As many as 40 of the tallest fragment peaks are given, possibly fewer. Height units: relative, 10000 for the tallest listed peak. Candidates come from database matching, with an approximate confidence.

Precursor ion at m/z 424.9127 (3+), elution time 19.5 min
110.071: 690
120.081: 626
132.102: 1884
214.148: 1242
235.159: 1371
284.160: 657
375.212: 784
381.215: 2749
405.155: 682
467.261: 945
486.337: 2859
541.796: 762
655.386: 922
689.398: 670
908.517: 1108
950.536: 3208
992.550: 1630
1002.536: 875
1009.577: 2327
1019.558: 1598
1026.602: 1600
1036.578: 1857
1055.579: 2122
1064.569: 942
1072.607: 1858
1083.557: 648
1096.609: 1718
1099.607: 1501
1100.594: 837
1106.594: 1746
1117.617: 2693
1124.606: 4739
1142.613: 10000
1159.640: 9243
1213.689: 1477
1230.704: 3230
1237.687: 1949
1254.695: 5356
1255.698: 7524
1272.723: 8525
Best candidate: RRRDRINSSL (strong, 90%)
Chemical formula: C50H93N23O16
Calculated mass: 1271.7171 Da
Backbone bonds with an ion: 3 of 9
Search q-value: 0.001
Protein match: Hairy/enhancer-of-split related with YRPW motif-like protein (HEYL, Q9NQ87)
Location: 54-63
Taxon: Homo sapiens
Measured neutral mass: 1271.716 Da
Order taken from the database: R5-S9
Peak identities:
1272.72,parent
1124.61,b9-NH3
950.54,b7-NH3
132.10,y1
1036.58,b8-H2O
1099.61,y9-NH3
235.16,b3^2+
689.40,y6
284.16,b4-NH3^2+

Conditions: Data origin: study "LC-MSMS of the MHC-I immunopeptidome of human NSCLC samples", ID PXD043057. The sample is from Homo sapiens. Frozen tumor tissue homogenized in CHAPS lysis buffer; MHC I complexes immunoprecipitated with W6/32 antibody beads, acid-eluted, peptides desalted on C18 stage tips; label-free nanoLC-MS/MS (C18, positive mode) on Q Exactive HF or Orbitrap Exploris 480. Sample details: material: lung tumor tissue; clinical group: non-small cell lung carcinoma; extract: MHC class I immunoprecipitation (W6/32), eluted peptides. Was there a digestion step? No, the peptides were measured without protease treatment.